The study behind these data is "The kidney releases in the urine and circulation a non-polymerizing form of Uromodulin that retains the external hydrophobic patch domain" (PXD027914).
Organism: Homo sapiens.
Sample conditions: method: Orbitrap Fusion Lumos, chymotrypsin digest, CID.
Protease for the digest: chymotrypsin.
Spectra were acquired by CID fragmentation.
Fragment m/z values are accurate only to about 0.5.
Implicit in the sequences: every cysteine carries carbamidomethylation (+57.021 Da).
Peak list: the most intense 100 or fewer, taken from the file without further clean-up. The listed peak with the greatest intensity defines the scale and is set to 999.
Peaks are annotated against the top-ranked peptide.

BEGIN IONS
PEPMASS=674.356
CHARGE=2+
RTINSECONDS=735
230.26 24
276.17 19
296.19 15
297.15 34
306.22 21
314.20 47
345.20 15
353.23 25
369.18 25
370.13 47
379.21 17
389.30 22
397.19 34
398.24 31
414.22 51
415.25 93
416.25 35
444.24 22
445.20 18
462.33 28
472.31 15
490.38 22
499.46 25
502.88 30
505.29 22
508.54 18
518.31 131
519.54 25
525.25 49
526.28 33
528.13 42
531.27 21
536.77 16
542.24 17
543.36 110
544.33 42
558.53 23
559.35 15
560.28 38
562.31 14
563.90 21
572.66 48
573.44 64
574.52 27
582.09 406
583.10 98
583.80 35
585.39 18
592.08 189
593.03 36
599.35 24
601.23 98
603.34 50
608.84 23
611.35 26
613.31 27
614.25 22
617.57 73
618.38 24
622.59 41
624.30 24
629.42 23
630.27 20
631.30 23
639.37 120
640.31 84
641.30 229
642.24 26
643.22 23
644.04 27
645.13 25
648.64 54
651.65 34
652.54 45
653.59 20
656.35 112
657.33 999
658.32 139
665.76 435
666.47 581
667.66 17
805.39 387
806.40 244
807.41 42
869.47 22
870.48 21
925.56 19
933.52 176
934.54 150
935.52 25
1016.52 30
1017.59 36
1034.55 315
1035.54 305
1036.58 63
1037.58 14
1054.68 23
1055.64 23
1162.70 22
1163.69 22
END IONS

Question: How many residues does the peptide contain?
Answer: 11 residues long.

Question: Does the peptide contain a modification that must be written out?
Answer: None to report.

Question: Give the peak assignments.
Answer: 805.39 (y6), 933.52 (y7 +K), 1034.55 (y8 +T), 1162.70 (y9 +K), 582.09 (y9 2+), 314.20 (b3 +NAK), 415.25 (b4 +T), 543.36 (b5 +K), 925.56 (b8 +PRE), 1054.68 (b9 +E), 592.08 (b10 2+ +Q), 276.17 (y2-H2O), 1016.52 (y8-H2O), 1017.59 (y8-NH3), 296.19 (b3-H2O), 297.15 (b3-NH3), 397.19 (b4-H2O), 525.25 (b5-H2O), 665.76 (parent-H2O 2+), 416.25 (b4 iso1), 544.33 (b5 iso1), 806.40 (y6 iso1)

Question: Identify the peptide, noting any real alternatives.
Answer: NAKTKPREEQF
Probability correct: 0.99

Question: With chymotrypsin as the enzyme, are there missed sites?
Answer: It has none.